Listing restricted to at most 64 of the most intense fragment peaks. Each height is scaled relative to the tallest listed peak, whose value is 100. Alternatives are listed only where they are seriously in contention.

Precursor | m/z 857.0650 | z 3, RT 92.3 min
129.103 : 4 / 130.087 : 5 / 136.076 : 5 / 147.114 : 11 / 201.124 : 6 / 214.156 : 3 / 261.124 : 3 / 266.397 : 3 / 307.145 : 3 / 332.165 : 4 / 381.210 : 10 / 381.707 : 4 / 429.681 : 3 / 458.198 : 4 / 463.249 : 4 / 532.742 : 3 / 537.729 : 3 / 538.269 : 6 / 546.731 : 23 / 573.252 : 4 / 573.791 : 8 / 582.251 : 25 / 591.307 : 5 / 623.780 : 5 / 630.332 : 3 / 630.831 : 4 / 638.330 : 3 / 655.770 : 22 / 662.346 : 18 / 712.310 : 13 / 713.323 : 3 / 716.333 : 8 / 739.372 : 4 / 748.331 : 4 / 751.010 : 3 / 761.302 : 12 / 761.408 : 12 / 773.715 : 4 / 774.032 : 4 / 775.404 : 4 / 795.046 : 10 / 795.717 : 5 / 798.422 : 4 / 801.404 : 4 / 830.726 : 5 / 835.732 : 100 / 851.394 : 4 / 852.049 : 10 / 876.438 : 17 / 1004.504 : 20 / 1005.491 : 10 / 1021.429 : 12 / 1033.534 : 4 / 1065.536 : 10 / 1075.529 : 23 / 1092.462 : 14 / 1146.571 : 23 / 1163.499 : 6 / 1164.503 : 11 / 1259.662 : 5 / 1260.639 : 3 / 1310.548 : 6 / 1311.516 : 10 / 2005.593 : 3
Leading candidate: ADRDESSPYAAM(+15.99)LAAQDVAQRC(+57.02)K - very high
Mods: oxidation on M12 and carbamidomethylation on C22 | Formula: C104H169N33O39S2 | Share of listed intensity explained: 77% | Cleavages seen: 18 of 22 | From protein: Small ribosomal subunit protein uS11 (RPS14, P62263) | Position in protein: 64-86 | Precursor neutral mass: 2568.173 Da | Order taken from the database: A1-D2, R3-D4, E5-S7
Assigned peaks: 147.114 = y(1) | 307.145 = y(2) | 463.249 = y(3) | 591.307 = y(4) | 662.346 = y(5) | 761.408 = y(6) | 381.210 = y(6)++ | 876.438 = y(7) | 1004.504 = y(8) | 1075.529 = y(9) | 538.269 = y(9)++ | 1146.571 = y(10) | 573.791 = y(10)++ | 1259.662 = y(11) | 630.332 = y(11)++ | 739.372 = y(13)++ | 795.046 = y(21)+++ | 458.198 = b(4) | 761.302 = b(7) | 429.681 = b(8)++ | 1021.429 = b(9) | 1092.462 = b(10) | 546.731 = b(10)++ | 1163.499 = b(11) | 582.251 = b(11)++ | 1310.548 = b(12) | 655.770 = b(12)++ | 712.310 = b(13)++ | 129.103 = y(1)-H2O | 130.087 = y(1)-NH3 | 537.729 = b(10)-H2O++ | 573.252 = b(11)-H2O++ | 835.732 = precursor-CH4SO+++ | 851.394 = precursor-NH3+++ | 261.124 = PY internal | 332.165 = AM(+15.99)L internal | 136.076 = imm. Y | 630.831 = y(11)++ M+1

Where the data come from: This sample is of Homo sapiens origin. The peptides come from proteins digested with trypsin. For these spectra the fragmentation method was HCD.